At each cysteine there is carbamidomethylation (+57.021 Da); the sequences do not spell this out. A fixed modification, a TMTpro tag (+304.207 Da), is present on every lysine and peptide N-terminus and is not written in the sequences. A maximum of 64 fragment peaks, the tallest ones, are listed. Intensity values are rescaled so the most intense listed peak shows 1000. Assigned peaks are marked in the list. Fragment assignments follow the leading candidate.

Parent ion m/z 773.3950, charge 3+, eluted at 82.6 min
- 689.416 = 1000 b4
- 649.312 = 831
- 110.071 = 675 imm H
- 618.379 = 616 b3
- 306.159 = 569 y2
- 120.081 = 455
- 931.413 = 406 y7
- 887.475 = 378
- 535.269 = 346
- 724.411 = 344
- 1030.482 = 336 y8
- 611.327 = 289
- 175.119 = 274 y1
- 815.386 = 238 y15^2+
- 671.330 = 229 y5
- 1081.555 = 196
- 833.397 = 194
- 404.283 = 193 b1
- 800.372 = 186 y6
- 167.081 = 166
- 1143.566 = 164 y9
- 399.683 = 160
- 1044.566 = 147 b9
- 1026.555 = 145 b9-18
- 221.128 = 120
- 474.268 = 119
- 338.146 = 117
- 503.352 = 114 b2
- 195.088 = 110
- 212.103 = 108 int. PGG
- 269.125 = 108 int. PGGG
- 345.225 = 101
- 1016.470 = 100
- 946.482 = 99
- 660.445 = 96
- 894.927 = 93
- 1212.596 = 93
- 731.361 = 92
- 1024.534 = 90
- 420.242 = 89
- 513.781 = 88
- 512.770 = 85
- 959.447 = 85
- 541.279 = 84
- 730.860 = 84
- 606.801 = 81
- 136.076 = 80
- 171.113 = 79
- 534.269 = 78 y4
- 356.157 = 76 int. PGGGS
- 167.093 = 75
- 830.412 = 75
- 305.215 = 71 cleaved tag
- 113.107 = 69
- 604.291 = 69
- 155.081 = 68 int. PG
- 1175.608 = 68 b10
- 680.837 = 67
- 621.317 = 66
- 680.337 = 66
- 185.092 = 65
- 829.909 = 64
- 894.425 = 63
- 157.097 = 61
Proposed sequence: VVDAPGGGSMLVMEHLDMR
Certainty: 0.99
Other possibilities: none close
Mods: only the fixed ones
Mass error: +3.4 ppm
Share of listed intensity explained: 49%
Organism: Mus musculus
Neutral mass: 2317.163 Da

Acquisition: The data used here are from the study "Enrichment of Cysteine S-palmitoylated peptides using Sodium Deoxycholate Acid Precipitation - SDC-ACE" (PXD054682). The study covers Acyrthosiphon pisum and Mus musculus. Experimental condition: material: tissue membrane protein fraction (pooled TMT mix of six tissues); tmt channels: kidney, heart, brain, liver, brown adipose tissue, white adipose tissue (2 replicates each), tissue mixture; extract: SDC-ACE enriched de-palmitoylated peptides; method: TMTpro labelling, high pH RP fractionation, Orbitrap Exploris 480, HCD; fraction: high pH fraction 04. Digestion of the proteins employed trypsin. Dissociation method: HCD.